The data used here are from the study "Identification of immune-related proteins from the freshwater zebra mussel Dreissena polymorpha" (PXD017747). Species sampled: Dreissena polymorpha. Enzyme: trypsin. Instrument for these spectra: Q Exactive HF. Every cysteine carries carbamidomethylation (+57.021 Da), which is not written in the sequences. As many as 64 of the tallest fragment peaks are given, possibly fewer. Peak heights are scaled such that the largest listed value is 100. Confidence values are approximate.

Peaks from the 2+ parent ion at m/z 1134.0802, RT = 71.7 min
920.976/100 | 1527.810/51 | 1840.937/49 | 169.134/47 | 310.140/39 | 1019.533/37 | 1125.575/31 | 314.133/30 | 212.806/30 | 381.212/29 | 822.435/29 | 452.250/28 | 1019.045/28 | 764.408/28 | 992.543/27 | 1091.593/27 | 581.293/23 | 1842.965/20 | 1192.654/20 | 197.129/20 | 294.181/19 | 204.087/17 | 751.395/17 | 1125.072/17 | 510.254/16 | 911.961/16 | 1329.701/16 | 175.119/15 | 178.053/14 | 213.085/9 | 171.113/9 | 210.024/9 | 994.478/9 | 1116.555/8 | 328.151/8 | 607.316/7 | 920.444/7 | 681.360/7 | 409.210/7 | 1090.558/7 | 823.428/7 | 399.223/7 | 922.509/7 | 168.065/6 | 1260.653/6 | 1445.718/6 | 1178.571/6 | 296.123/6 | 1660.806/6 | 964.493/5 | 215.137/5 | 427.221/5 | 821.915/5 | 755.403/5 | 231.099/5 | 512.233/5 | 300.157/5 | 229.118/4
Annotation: 169.134 is PV-CO internal; 171.113 is VA internal; 197.129 is PV internal; 213.085 is b2-H2O; 229.118 is VE internal; 231.099 is b2; 294.181 is y2; 296.123 is PTD-H2O internal; 300.157 is a3; 310.140 is b3-H2O; 314.133 is PTD internal; 328.151 is b3; 381.212 is y3; 399.223 is a4; 409.210 is b4-H2O; 427.221 is b4; 452.250 is y4; 510.254 is PVPTD internal; 512.233 is PTDPT internal; 581.293 is y5; 607.316 is b6-H2O; 751.395 is y7; 755.403 is y15-H2O^2; 764.408 is y15^2; 821.915 is y16^2; 822.435 is y8; 911.961 is y18-H2O^2; 920.444 is b9-H2O; 920.976 is y18^2; 992.543 is y10; 1019.045 is y20^2; 1091.593 is y11; 1125.072 is parent-H2O^2; 1125.575 is parent-NH3^2; 1192.654 is y12; 1329.701 is y13; 1445.718 is b14; 1527.810 is y15; 1840.937 is y18
Best match: ETPVPTDPTHTVAVAAVEASFK
Conf.: 0.99
PTMs: none
Chemical formula: C101H159N25O34
Calculated monoisotopic mass: 2266.1481 Da
Precursor mass error: -1.0 ppm
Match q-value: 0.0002
From protein: Pyruvate kinase (DPMN_181123, A0A9D4I507)
Protein's organism: Dreissena polymorpha
Observed mass: 2266.146 Da